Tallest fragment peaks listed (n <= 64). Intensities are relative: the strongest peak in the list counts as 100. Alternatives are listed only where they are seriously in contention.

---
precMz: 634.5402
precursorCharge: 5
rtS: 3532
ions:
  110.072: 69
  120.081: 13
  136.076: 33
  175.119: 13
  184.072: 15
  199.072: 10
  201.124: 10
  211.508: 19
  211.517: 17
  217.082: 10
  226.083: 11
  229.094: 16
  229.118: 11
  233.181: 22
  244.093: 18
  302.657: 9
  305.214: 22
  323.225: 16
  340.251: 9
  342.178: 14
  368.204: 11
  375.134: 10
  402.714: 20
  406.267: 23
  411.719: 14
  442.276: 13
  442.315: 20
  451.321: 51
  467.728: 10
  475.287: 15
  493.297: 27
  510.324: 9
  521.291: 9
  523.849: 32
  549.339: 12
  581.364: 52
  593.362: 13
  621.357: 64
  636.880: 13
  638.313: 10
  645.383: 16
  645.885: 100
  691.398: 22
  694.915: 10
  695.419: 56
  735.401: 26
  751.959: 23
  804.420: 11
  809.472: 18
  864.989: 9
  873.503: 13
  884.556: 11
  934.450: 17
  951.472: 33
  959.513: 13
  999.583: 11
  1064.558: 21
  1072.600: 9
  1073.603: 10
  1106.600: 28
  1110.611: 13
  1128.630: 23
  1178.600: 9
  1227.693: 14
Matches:
- [TMTpro]-TSQNSELNNMQDLVEDYK[TMTpro]K[TMTpro] (confident)
Chemical formula: C117[13C]21H225N29[15N]6O46S
Explained intensity: 61%
Protein: Keratin, type II cytoskeletal 2 epidermal (KRT2, P35908)
Residues: 248-266
Species: Homo sapiens
Observed mass: 3167.665 Da
Stretches of unproven order: S5-E6, N9-M10
Assignments: 136.08 = imm. Y | 199.07 = SE-H2O internal | 201.12 = DL-CO internal | 217.08 = SE internal | 229.09 = NN internal | 229.12 = DL internal | 244.09 = QD internal | 305.21 = cleaved tag | 342.18 = LNN internal | 375.13 = MQD internal | 406.27 = b1 | 442.32 = y2++ | 451.32 = y1 | 475.29 = b2-H2O | 493.30 = b2 | 523.85 = y3++ | 581.36 = y4++ | 593.36 = a3 | 621.36 = b3 | 636.88 = y5-H2O++ | 645.89 = y5++ | 695.42 = y6++ | 735.40 = b4 | 751.96 = y7++ | 804.42 = b5-H2O | 809.47 = y8++ | 864.99 = y9-NH3++ | 873.50 = y9++ | 934.45 = b6-NH3 | 951.47 = b6 | 1064.56 = b7 | 1178.60 = b8

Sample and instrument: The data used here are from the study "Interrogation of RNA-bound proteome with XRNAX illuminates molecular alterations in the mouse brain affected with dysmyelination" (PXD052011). Sampled organism(s): Mus musculus. The sample: material: whole brain. Protein digestion was performed with trypsin. Spectra from Q Exactive HF-X, fragmentation method HCD.